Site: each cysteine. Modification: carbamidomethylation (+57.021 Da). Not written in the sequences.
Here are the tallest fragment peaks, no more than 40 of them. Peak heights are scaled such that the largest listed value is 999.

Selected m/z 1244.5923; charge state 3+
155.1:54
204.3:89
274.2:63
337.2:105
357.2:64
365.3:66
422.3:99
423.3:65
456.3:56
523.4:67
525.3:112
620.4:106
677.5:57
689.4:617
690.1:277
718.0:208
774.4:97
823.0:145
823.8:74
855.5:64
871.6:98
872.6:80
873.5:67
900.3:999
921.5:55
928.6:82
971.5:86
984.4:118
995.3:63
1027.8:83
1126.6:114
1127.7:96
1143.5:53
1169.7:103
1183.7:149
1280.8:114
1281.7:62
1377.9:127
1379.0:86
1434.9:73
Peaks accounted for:
| m/z | ion |
|---|---|
| 523.4 | y5 |
| 620.4 | y6 +P |
| 677.5 | y7 +G |
| 774.4 | y8 +P |
| 871.6 | y9 +P |
| 928.6 | y10 +G |
| 1126.6 | y12 +PT |
| 1183.7 | y13 +G |
| 1280.8 | y14 +P |
| 1377.9 | y15 +P |
| 689.4 | y15 2+ |
| 1434.9 | y16 +G |
| 718.0 | y16 2+ |
| 823.0 | y18 2+ +PL |
| 900.3 | y20 2+ +PG |
| 984.4 | y22 2+ +PA |
| 1027.8 | y23 2+ +S |
| 357.2 | b3 +EKV |
| 456.3 | b4 +V |
| 525.3 | b5-H3PO4 |
| 971.5 | b9-H3PO4 |
| 1127.7 | y12 isotope |
| 1379.0 | y15 isotope |
Call: EKVVS[Phospho]PPAT[Phospho]PDNPADSPAPGPLGPPGPTGPPGPPGPPR
Estimated probability: 60%
Other candidates: EKVVS[Phospho]PPATPDNPADS[Phospho]PAPGPLGPPGPTGPPGPPGPPR (confidence 30%); EKVVSPPAT[Phospho]PDNPADS[Phospho]PAPGPLGPPGPTGPPGPPGPPR (confidence 5%)
The fragments leave the site open.
Protein's organism: Homo sapiens; Precursor neutral mass: 3730.755 Da

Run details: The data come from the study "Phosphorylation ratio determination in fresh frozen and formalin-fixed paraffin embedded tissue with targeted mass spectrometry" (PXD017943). Derived from Homo sapiens. Sample conditions: material: fresh frozen brain tissue; clinical group: glioblastoma multiforme. The mass spectrometer used for acquisition was Orbitrap Fusion Lumos. Fragments were measured at unit resolution, so match them within 0.5 m/z.